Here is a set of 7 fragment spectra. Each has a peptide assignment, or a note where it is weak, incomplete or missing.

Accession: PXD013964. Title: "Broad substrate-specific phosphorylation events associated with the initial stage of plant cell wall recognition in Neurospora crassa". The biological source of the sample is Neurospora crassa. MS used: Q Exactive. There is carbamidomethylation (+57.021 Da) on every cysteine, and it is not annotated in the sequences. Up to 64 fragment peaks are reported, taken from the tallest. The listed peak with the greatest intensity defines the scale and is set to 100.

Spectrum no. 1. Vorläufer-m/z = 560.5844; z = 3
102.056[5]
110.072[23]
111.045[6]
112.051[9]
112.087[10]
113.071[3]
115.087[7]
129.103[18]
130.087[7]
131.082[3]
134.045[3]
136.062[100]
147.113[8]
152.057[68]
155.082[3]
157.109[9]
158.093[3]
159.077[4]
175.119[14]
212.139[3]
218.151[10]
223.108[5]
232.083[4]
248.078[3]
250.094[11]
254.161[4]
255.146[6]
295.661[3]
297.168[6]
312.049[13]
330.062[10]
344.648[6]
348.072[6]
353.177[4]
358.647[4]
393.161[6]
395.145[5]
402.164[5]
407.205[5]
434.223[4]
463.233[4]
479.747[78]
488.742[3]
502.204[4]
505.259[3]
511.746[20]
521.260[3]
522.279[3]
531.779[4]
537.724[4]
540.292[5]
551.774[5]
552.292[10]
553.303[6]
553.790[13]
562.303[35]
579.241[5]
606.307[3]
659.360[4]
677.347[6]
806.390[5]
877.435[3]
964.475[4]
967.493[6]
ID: ARS[Phospho]PSHSAEATASEAK (0.95)
Peak annotations:
| m/z | ion |
|---|---|
| 102.056 | Imm-E |
| 110.072 | Imm-H |
| 112.087 | Imm-R-17 |
| 129.103 | y1-18 |
| 130.087 | y1-17 |
| 147.113 | y1 |
| 218.151 | y2 |
| 297.168 | b3-98 |
| 353.177 | b7-98(2+) |
| 358.647 | b6(2+) |
| 393.161 | b7-18(2+) |
| 395.145 | b3 |
| 402.164 | b7(2+) |
| 434.223 | y4 |
| 488.742 | b10-98(2+) |
| 502.204 | b9(2+) |
| 505.259 | y5 |
| 537.724 | b10(2+) |
| 606.307 | y6 |
| 677.347 | y7 |
| 806.390 | y8 |
| 877.435 | y9 |
| 964.475 | y10 |

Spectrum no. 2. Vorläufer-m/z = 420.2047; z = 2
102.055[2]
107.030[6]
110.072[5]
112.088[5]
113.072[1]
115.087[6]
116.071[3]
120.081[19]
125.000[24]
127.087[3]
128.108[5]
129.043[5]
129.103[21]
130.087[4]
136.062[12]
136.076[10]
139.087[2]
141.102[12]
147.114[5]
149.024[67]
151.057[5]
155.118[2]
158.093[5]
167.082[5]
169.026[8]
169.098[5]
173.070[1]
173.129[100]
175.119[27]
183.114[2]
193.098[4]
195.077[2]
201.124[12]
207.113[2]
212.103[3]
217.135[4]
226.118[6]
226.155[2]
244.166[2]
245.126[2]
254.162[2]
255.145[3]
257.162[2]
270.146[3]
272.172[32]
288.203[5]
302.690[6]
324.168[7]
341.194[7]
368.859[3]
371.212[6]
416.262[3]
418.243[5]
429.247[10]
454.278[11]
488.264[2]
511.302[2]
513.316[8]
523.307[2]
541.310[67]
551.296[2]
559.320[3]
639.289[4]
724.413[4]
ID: VTSLS[Phospho]PR (0.95); alternatively VTS[Phospho]LSPR (0.05)
Positional isomers that this scan does not fully resolve.
Peak annotations for the first candidate:
| m/z | ion |
|---|---|
| 112.088 | Imm-R-17 |
| 158.093 | y1-17 |
| 173.129 | a2 |
| 175.119 | y1 |
| 183.114 | b2-18 |
| 201.124 | b2 |
| 254.162 | y2-18 |
| 255.145 | y2-17 |
| 270.146 | b3-18 |
| 272.172 | y2 |
| 341.194 | y3-98 |
| 371.212 | precursor-98(2+) |
| 454.278 | y4-98 |
| 541.310 | y5-98 |
| 639.289 | y5 |

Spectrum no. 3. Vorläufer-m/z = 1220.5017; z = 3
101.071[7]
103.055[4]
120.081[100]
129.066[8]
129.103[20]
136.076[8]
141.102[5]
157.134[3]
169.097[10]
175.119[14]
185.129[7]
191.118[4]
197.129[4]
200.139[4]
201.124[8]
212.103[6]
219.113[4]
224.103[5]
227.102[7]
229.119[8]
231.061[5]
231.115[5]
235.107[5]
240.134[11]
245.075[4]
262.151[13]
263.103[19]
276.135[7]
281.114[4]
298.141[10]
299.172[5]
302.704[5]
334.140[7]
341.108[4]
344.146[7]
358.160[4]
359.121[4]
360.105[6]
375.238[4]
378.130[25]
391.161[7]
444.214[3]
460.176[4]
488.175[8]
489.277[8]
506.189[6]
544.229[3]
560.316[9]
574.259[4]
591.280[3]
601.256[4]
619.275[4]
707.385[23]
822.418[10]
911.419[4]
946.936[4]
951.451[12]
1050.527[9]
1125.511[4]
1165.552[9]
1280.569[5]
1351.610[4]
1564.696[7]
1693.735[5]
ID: unassigned

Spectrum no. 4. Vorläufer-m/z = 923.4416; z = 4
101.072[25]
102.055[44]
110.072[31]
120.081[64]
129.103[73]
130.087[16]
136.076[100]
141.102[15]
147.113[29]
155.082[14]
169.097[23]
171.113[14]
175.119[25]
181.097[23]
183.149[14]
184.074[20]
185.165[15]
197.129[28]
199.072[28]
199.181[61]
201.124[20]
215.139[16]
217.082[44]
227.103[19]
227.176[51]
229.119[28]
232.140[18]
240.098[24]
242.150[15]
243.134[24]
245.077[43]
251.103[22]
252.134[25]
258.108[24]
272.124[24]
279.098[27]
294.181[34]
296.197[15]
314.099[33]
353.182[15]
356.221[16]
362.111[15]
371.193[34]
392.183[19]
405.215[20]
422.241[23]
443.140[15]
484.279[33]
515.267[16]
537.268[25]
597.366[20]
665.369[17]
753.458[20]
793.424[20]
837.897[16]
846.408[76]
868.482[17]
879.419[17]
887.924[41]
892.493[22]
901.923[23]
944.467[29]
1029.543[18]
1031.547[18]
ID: no reliable match

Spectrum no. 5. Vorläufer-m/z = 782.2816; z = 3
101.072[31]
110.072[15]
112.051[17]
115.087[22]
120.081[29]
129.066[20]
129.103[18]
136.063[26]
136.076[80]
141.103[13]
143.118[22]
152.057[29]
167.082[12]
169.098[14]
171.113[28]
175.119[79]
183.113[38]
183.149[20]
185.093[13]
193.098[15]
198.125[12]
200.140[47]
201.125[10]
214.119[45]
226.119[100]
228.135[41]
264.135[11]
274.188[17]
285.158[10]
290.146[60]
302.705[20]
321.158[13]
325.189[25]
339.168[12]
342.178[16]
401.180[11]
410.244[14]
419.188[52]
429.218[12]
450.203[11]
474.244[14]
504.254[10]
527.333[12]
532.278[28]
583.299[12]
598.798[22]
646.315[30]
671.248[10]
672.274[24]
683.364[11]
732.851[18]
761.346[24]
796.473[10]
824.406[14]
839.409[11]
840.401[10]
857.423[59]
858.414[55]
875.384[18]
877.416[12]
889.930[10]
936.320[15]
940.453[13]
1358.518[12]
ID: unidentified

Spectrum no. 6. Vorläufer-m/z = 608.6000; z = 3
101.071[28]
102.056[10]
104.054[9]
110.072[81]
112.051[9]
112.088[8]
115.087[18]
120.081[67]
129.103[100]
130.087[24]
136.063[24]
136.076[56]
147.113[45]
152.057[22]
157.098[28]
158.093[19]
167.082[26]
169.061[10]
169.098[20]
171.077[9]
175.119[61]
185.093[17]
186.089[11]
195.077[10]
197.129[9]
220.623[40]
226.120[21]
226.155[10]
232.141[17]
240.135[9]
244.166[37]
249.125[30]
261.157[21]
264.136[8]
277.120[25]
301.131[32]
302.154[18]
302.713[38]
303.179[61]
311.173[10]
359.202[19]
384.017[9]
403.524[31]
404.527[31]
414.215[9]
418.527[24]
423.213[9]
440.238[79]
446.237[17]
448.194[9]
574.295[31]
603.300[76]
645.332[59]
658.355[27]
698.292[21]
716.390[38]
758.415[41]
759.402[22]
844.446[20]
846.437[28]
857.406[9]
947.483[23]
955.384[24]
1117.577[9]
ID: SGPSHYS[Phospho]PSQLYHAGR (0.65); alternatively SGPS[Phospho]HYSPSQLYHAGR (0.20); alternatively S[Phospho]GPSHYSPSQLYHAGR (0.05); alternatively SGPSHYSPS[Phospho]QLYHAGR (0.05)
Positional isomers that this scan does not fully resolve.
Peak annotations for the first candidate:
| m/z | ion |
|---|---|
| 101.071 | Imm-Q |
| 110.072 | Imm-H |
| 112.088 | Imm-R-17 |
| 136.076 | Imm-Y |
| 158.093 | y1-17 |
| 175.119 | y1 |
| 220.623 | y4(2+) |
| 232.141 | y2 |
| 302.154 | y5(2+) |
| 303.179 | y3 |
| 414.215 | y7-17(2+) |
| 423.213 | y4-17 |
| 440.238 | y4 |
| 448.194 | b5-18 |
| 603.300 | y5 |
| 698.292 | b7-98 |
| 716.390 | y6 |
| 844.446 | y7 |

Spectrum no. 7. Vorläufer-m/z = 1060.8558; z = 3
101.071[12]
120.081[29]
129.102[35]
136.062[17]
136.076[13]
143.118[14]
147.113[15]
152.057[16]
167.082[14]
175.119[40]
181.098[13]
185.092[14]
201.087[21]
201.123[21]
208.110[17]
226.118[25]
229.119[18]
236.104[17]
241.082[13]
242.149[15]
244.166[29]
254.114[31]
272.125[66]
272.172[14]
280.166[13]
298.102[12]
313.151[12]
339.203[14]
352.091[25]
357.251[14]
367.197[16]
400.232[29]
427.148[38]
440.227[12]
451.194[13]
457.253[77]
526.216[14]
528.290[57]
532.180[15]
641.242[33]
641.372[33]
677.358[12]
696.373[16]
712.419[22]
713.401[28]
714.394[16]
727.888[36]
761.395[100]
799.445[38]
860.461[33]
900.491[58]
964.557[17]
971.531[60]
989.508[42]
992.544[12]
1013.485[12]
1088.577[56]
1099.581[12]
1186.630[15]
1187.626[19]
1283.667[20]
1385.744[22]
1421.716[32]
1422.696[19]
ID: unidentified